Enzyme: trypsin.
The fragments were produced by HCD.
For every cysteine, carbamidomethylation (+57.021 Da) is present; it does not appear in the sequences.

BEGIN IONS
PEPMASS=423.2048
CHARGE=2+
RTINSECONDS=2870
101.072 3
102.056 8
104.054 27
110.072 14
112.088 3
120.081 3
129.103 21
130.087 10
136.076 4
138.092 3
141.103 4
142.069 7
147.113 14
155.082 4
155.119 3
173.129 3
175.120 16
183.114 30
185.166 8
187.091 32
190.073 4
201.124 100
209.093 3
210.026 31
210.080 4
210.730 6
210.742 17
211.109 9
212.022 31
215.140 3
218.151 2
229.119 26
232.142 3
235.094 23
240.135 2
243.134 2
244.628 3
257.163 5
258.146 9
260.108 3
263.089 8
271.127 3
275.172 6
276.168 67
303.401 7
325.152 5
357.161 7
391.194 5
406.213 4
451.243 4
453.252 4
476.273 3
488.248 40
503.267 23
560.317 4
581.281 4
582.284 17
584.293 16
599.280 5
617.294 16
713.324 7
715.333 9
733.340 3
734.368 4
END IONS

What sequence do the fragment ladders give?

Precursor: m/z 423.2048; charge: 2+; neutral mass: 844.395 Da.

y series from the C-terminal end, starting value H2O + H+ (19.018):
y1 175.120: +156.102 = R
y2 276.168: +101.048 = T
y3 391.194: +115.026 = D
y4 488.248: +97.054 = P
y5 617.294: +129.046 = E
Whole peptide (MH+) minus the last y ion: 228.11 = tentatively D + L/I, or E + V, or M + P, order unknown

What the steps support is [228.11]EPDTR; they leave the rest open.

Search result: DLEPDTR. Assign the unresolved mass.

DL accounts for the 228.11 gap (calc. 228.111).
Whole peptide: calculated 844.393 Da, measured 844.395.

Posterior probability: 99%
Identified fragments: 175.120 (y1), 276.168 (y2), 391.194 (y3), 488.248 (y4), 244.628 (y4(2+)), 617.294 (y5), 229.119 (b2), 599.280 (y5-18), 211.109 (b2-18), 201.124 (a2), 102.056 (imm. E), 112.088 (imm. R-17)